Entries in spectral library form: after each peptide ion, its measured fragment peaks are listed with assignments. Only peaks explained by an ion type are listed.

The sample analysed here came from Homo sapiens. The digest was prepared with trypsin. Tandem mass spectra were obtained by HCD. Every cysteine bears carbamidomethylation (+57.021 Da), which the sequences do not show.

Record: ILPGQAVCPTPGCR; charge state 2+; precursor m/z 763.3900
101.071 : 118 (imm Q);
133.043 : 77 (imm C(cam));
155.081 : 81 (int. PG);
158.093 : 34 (y1-NH3);
175.119 : 280 (y1);
183.150 : 84 (int. LP-CO);
199.181 : 260 (a2);
211.145 : 130 (int. LP);
227.176 : 116 (b2);
283.141 : 497 (int. PGQ);
299.171 : 33 (int. QAV);
354.178 : 380 (int. PGQA);
453.245 : 268 (int. PGQAV);
489.224 : 302 (y4);
613.276 : 196 (int. PGQAVC);
650.300 : 1000 (y12++);
687.326 : 655 (y6);
706.841 : 40 (y13++);
754.377 : 175 (precursor-H2O++);
754.881 : 178 (precursor-H2O++ iso1);
847.355 : 747 (y7);
946.424 : 354 (y8);
1017.463 : 306 (y9);
1202.532 : 119 (y11);
1299.599 : 284 (y12)
Confidence: almost certain, 99%